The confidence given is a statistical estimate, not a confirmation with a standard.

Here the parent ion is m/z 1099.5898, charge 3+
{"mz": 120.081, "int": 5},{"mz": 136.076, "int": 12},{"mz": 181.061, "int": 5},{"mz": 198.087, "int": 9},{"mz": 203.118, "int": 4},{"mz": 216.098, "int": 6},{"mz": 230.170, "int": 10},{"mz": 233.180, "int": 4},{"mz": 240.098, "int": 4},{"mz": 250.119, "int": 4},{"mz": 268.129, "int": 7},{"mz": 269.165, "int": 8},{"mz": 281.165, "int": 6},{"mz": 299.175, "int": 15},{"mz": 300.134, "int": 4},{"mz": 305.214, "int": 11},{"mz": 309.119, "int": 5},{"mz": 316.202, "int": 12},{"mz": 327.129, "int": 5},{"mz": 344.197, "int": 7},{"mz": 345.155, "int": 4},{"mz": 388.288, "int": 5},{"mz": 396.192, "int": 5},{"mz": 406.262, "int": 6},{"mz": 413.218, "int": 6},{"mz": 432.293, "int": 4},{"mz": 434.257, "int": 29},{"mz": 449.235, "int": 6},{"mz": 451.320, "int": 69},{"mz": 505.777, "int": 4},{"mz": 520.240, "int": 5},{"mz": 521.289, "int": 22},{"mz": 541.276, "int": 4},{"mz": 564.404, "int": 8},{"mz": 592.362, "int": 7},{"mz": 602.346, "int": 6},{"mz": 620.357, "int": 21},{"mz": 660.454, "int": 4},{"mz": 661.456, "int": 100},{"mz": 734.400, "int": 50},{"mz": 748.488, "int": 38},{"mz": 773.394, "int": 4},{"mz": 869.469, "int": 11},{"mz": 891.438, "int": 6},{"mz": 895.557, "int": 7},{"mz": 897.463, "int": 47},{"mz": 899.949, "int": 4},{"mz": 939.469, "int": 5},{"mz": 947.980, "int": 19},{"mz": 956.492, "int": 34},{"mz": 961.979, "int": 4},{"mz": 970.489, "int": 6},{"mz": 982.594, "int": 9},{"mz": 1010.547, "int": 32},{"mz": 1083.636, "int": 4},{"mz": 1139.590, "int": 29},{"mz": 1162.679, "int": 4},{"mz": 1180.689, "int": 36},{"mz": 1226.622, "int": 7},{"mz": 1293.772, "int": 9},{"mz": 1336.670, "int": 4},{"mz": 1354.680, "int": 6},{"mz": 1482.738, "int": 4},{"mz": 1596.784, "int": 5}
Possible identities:
#1 [+304.2071]-ESVNYLESQQNM[+15.9949]FLIPTSFSPLK[+304.2071] [90%]
Calculated monoisotopic mass: 3295.7296 Da | Intensity explained: 73% | Order taken from the database: M12-L14
Ions assigned:
| m/z | ion |
|---|---|
| 120.081 | Imm-F |
| 136.076 | Imm-Y |
| 198.087 | int(SQ-H2O) |
| 216.098 | int(SQ) |
| 305.214 | tag ion |
| 406.262 | a1 |
| 434.257 | b1 |
| 451.320 | y1 |
| 520.240 | int(NYLE) |
| 521.289 | b2 |
| 564.404 | y2 |
| 592.362 | a3 |
| 602.346 | b3-H2O |
| 620.357 | b3 |
| 661.456 | y3 |
| 734.400 | b4 |
| 748.488 | y4 |
| 869.469 | a5 |
| 895.557 | y5 |
| 897.463 | b5 |
| 982.594 | y6 |
| 1010.547 | b6 |
| 1083.636 | y7 |
| 1139.590 | b7 |
| 1162.679 | y8-H2O |
| 1180.689 | y8 |
| 1226.622 | b8 |
| 1293.772 | y9 |
| 1336.670 | b9-H2O |
| 1354.680 | b9 |
| 1482.738 | b10 |
| 1596.784 | b11 |

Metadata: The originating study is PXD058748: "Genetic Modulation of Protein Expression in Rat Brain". Sampled organism(s): Rattus norvegicus. Digested with trypsin. Acquisition: HCD on Orbitrap Fusion.